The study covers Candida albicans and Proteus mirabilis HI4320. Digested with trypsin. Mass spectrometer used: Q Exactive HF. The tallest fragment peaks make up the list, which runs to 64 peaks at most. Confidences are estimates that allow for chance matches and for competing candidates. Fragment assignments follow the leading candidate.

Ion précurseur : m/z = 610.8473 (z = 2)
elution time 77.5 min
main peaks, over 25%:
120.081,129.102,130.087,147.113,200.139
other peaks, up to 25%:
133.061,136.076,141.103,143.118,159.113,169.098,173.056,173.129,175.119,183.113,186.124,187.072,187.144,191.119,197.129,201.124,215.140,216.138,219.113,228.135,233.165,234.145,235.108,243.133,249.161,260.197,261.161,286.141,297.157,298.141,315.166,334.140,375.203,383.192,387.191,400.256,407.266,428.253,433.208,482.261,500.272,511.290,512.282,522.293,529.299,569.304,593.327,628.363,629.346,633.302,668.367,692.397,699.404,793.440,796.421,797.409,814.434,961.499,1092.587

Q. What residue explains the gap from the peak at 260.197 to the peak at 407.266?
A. For a gap of 147.069, the match is phenylalanine (F), with residue mass 147.068.

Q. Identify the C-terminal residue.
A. Lysine, symbol K.

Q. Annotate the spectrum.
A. 147.11 -> y1, 260.20 -> y2, 407.27 -> y3, 522.29 -> y4, 593.33 -> y5, 692.40 -> y6, 793.44 -> y7, 1092.59 -> y10, 186.12 -> b2, 315.17 -> b3, 428.25 -> b4, 529.30 -> b5, 628.36 -> b6, 699.40 -> b7, 814.43 -> b8, 961.50 -> b9, 129.10 -> y1-H2O, 130.09 -> y1-NH3, 169.10 -> b2-NH3, 297.16 -> b3-H2O, 298.14 -> b3-NH3, 511.29 -> b5-H2O, 796.42 -> b8-H2O, 797.41 -> b8-NH3, 400.26 -> a4, 173.13 -> internal TV-CO, 183.11 -> internal TV-H2O, 187.07 -> internal GE, 187.14 -> internal LT-CO, 197.13 -> internal LT-H2O, 201.12 -> internal TV, 215.14 -> internal LT, 233.17 -> internal FI-CO, 243.13 -> internal EL, 261.16 -> internal FI, 286.14 -> internal VAD, 334.14 -> internal ADF, 387.19 -> internal TVAD, 433.21 -> internal VADF, 120.08 -> immonium F

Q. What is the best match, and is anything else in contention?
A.
#1 KGELTVADFIK (confidence 99%)

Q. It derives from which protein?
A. DNA topoisomerase (traE, B1VJ64, Proteus mirabilis), residues 598 to 608.